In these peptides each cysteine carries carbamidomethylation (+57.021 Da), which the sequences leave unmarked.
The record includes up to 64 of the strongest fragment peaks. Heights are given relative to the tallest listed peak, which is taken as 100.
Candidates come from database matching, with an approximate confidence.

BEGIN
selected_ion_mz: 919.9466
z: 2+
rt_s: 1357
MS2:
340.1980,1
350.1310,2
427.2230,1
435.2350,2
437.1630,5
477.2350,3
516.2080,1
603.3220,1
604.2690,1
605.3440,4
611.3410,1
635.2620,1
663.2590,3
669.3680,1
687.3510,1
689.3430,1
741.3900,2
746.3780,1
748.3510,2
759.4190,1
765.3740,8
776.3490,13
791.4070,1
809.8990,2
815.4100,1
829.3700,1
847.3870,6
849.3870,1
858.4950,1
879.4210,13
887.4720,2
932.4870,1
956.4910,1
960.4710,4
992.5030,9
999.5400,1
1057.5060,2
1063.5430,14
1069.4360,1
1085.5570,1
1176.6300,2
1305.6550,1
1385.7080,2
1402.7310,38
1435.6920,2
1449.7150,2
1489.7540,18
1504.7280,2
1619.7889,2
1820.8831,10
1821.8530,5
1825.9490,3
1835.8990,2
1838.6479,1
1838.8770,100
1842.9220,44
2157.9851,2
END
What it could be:
- GYESPEIALNCGIM(ox)LR (0.99)
Modifications: oxidation on M14
Taxon: Mus musculus
Order not shown by the fragments: G1-Y2, G12-I13, M14-R16
Matched peaks:
350.1310 b3
435.2350 y3
437.1630 b4
516.2080 b5-H2O
605.3440 y5
663.2590 b6
748.3510 y6-NH3
765.3740 y6
776.3490 b7
809.8990 y14 2+
829.3700 b8-H2O
847.3870 b8
879.4210 y7
960.4710 b9
992.5030 y8
999.5400 y9-CH4SO
1063.5430 y9
1176.6300 y10
1305.6550 y11
1385.7080 y12-NH3
1402.7310 y12
1489.7540 y13
1838.8770 p

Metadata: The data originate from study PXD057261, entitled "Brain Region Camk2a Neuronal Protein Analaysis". Source organism: Mus musculus. Sample conditions: extract: BONCAT-labelled protein enrichment (DBCO beads). Enzyme: trypsin. Mass spectrometer used: timsTOF Pro.